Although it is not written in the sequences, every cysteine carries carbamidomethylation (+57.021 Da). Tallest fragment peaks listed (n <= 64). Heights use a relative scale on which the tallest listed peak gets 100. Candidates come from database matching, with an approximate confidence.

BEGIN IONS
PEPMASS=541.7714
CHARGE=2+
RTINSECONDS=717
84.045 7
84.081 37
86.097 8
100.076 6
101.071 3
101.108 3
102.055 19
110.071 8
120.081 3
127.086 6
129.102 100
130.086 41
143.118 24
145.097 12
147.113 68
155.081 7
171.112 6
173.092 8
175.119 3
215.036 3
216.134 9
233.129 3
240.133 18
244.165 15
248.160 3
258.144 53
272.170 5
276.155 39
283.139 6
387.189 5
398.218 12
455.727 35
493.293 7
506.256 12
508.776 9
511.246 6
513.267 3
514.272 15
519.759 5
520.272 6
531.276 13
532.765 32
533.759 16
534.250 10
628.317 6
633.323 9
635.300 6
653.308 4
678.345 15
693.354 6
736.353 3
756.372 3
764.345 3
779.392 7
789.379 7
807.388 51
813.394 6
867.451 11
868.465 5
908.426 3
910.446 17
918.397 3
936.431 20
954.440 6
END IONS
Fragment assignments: 147.113 -> y1 +K | 276.155 -> y2 +E | 954.440 -> y7 | 531.276 -> b4 | 807.388 -> b6 +EF | 936.431 -> b7 +E | 129.102 -> y1-H2O | 130.086 -> y1-NH3 | 258.144 -> y2-H2O | 513.267 -> b4-H2O | 789.379 -> b6-H2O | 101.108 -> a1 | 779.392 -> a6 | 532.765 -> precursor-H2O^2+ | 84.045 -> imm(E-H2O) | 84.081 -> imm(K-NH3) | 102.055 -> imm(E) | 120.081 -> imm(F)
Putative peptide: KRDMEFEK 70%; or KRDMFEEK 20%

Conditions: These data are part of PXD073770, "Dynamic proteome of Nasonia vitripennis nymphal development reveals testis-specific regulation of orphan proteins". Sample source (organism): Nasonia vitripennis. Tissues crushed in liquid nitrogen, lysed in PBS with 0.1% SDS and protease inhibitors; 15 µg short-run SDS-PAGE, single band in-gel reduced, alkylated, trypsin-digested; label-free nanoLC-MS/MS on Q Exactive HF. Digested with trypsin. Spectra from Q Exactive HF.